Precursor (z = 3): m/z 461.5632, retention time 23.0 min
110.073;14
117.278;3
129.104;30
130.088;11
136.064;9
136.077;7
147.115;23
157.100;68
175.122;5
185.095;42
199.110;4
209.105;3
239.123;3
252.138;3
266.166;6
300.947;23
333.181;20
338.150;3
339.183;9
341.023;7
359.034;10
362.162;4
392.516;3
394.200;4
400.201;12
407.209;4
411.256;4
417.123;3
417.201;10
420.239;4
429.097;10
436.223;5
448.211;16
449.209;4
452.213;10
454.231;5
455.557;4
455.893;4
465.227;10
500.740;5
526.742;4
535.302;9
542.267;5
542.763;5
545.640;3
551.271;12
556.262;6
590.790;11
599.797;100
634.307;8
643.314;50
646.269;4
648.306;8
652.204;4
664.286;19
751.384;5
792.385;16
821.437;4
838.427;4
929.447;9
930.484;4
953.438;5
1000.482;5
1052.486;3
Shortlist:
1. PSPTAHKTDDGEK (confidence 99%)
Monoisotopic mass: 1381.6474 Da
Mass error: +14.7 ppm
Intensity explained: 73%
Backbone bonds with an ion: 10 of 12
Organism: Carnobacterium maltaromaticum
Neutral mass: 1381.668 Da
Cleavage: one end was not made by the enzyme
Order not fixed by the main ion series: T8-D9, G11-E12
Peak labels:
| m/z | ion |
|---|---|
| 599.797 | y11++ |
| 157.100 | a2+ |
| 643.314 | y12++ |
| 185.095 | b2+ |
| 129.104 | y1-H2O+ |
| 147.115 | y1+ |
| 333.181 | y3+ |
| 664.286 | y6+ |
| 792.385 | y7+ |
| 448.211 | y4+ |
| 110.073 | immonium H |
| 400.201 | y11+++ |
| 551.271 | y10++ |
| 590.790 | y11-H2O++ |
| 130.088 | y1-NH3+ |
| 465.227 | y8++ |
| 929.447 | y8+ |
| 634.307 | y12-H2O++ |
| 266.166 | HK internal |
| 454.231 | b5+ |
| 436.223 | b5-H2O+ |
| 1000.482 | y9+ |
| 542.763 | y10-NH3++ |
| 542.267 | y10-H2O++ |
| 500.740 | y9++ |
| 407.209 | PTAH internal |
| 646.269 | y6-H2O+ |
| 199.110 | PT internal |
| 455.893 | prec-NH3+++ |
| 455.557 | prec-H2O+++ |
| 209.105 | AH internal |

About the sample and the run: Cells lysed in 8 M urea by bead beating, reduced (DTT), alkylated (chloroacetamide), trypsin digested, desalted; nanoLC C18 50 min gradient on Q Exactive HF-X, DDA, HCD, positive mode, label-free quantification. Experimental condition: material: bacterial cells; medium: meat simulation medium; time: exponential growth phase. enzyme=trypsin. Fragmentation was carried out by HCD, with Q Exactive HF-X as the instrument.